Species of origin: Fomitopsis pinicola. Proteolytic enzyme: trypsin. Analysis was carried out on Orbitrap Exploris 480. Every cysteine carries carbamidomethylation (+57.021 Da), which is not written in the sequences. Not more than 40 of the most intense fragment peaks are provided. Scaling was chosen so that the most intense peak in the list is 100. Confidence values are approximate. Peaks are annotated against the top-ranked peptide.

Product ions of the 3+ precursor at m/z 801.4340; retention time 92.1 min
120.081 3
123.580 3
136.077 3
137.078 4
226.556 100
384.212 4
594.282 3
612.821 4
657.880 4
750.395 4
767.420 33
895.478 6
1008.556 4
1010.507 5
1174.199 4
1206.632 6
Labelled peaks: 123.580 is y2++ +AR; 767.420 is y7; 384.212 is y7++; 895.478 is y8 +Q; 1008.556 is y9 +L; 1010.507 is b9; 612.821 is b11++ +IT; 750.395 is y7-NH3; 1206.632 is b11-H2O
Suggested sequence: LLDEHIASMITVALQPPNVNAR - highly likely
Modifications: none | Precursor error: +0.6 ppm | Matched intensity: 36% | Cleavages seen: 6 of 21 | Observed mass: 2401.280 Da | Stretches of unproven order: L1-M9, I10-T11, V12-A13, P16-N20, A21-R22